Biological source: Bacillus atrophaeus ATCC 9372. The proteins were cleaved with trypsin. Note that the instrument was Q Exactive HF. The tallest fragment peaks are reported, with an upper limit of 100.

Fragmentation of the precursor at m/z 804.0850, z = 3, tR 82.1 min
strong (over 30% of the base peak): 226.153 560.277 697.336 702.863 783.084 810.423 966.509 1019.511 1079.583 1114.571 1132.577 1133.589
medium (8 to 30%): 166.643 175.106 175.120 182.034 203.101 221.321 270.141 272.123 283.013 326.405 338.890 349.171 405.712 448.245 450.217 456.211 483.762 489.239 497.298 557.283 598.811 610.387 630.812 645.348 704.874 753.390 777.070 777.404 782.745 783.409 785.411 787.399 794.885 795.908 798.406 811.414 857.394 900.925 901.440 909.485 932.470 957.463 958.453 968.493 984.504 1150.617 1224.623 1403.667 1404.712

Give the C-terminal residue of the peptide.
Residue: arginine (R).

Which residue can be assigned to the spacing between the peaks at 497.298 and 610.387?
Difference 113.089, in line with leucine or isoleucine (L/I) (residue mass 113.084).

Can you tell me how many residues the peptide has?
23 residues in total.

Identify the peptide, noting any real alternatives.
KPTAVLSATDEM(ox)ALGVIHAAQDR
Probability: 99%
Alternatives: -

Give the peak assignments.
{"y1": 175.12, "y4": 489.24, "y5": 560.28, "y6": 697.34, "y6^2+": 349.17, "y7": 810.42, "y7^2+": 405.71, "y8": 909.49, "y9": 966.51, "y9^2+": 483.76, "y10": 1079.58, "y11": 1150.62, "y16^2+": 857.39, "y17^2+": 900.93, "y18^2+": 957.46, "b2": 226.15, "b5": 497.30, "b6": 610.39, "b11^2+": 557.28, "b12^2+": 630.81, "y11-NH3": 1133.59, "y22-H2O^2+": 1132.58, "prec-CH4SO^3+": 782.75, "prec-NH3^3+": 798.41, "int(PTA)": 270.14, "prec-CH4SO^3+ isotope": 783.08}

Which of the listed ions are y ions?
y1, y4, y5, y6, y7, y8, y9, y10, y11, y16, y17 and y18.

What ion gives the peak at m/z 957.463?
Ion: y18^2+. m/z: 957.463. Corresponds to the last 18 residues (LSATDEMALGVIHAAQDR), charge 2+.

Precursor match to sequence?
That is an error of +0.4 ppm, since the calculated m/z is 804.0847.

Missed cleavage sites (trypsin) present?
No missed sites.